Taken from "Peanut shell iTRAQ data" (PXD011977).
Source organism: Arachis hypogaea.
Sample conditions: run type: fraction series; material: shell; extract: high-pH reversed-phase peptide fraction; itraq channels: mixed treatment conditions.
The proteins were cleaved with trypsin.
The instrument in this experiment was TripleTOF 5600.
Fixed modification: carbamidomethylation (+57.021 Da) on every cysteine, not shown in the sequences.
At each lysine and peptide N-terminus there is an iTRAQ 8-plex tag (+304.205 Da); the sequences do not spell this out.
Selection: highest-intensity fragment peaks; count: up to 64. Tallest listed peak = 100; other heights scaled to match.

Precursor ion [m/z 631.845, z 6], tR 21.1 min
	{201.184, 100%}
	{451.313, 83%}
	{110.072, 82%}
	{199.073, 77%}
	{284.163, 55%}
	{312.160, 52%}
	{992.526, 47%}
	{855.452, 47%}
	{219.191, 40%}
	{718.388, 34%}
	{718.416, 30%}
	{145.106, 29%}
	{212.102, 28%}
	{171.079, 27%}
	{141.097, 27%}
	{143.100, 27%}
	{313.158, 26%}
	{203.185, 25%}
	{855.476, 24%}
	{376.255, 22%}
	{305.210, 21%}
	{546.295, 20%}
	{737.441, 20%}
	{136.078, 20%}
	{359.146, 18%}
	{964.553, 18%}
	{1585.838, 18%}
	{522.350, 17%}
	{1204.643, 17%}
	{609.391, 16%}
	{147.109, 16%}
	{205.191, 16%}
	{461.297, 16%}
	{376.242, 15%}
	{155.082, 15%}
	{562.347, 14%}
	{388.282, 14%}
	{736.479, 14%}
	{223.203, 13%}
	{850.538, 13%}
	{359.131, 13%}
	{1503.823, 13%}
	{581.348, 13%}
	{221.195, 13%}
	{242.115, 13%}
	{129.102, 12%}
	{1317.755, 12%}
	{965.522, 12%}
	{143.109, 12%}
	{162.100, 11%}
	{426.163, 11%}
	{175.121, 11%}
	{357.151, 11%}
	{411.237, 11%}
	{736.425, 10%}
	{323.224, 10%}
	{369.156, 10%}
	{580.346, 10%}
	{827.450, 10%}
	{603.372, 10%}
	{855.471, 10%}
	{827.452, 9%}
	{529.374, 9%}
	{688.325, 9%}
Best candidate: ALNDHHVLLEGTLLKPNM[Oxidation]VTPGSDSAK
Estimated probability: 90%
Elemental formula: C145[13C]21H277N44[15N]3O50S
Calculated monoisotopic mass: 3785.0914 Da
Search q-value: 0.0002
Explained peaks: y1 at 451.313 | y2 at 522.350 | y3 at 609.391 | y7 at 965.522 | b1 at 376.255 | b3 at 603.372 | b4 at 718.416 | b5 at 855.471 | b6 at 992.526 | b7^2 at 546.295 | b9 at 1317.755 | b11 at 1503.823 | PGS internal at 242.115 | imm(H) at 110.072 | tag ion at 305.210